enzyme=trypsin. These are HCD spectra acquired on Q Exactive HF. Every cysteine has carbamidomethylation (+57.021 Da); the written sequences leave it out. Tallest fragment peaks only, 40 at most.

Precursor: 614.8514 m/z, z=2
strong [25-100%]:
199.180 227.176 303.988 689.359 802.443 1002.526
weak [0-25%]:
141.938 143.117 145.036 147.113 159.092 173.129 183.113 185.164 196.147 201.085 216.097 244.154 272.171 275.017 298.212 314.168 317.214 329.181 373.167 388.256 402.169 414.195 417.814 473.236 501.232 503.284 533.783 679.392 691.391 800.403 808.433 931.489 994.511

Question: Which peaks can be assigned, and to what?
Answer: y1 +K 147.113; y3 +GI 317.214; y4 +A 388.256; y5 +D 503.284; y6 +W 689.359; y7 +L 802.443; y8 +E 931.489; y9 +A 1002.526; b2 +LI 227.176; b3 +A 298.212; a2 199.180; int(AE) 201.085; int(IAE) 314.168; imm. W 159.092

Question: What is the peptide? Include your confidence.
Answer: LIAELWDAGIK [99%]

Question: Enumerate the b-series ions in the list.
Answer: b2 and b3.